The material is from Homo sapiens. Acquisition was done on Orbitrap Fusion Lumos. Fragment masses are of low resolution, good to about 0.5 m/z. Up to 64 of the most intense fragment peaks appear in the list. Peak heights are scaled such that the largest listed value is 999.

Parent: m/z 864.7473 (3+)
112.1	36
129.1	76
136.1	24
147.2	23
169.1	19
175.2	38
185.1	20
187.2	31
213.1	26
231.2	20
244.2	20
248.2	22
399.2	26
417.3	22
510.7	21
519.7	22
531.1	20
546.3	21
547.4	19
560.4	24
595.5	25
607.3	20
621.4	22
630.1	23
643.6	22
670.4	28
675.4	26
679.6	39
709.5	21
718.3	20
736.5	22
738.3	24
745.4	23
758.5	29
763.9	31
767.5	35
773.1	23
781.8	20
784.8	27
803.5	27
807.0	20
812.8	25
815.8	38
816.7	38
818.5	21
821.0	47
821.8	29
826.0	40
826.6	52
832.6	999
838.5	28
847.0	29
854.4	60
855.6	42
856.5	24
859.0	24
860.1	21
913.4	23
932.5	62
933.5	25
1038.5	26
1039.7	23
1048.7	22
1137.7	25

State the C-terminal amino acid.
The residue is arginine (R).

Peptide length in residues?
Length: 24 residues.

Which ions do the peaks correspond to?
b2	129.1
y1	175.2
y3	417.3
y4	546.3
b8	670.4
y5	675.4
b9	767.5
y6	803.5
y14-H3PO4²⁺	821.0
b10	854.4
y7	932.5
b12	1038.5
y19-H3PO4²⁺	1048.7
b13	1137.7

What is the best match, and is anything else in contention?
1) AGGGRPSSPSPSVVS[Phospho]EKEKEELER 0.90
2) AGGGRPSSPSPS[Phospho]VVSEKEKEELER 0.05

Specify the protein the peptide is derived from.
Calcium-dependent secretion activator 1 (CADPS, Q9ULU8), residues 84 to 107.

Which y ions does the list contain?
y1, y3, y4, y5, y6 and y7.

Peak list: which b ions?
b2, b8, b9, b10, b12 and b13.

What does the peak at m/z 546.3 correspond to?
The ion at m/z 546.3 is y4, corresponding to the last 4 residues (ELER), charge 1+.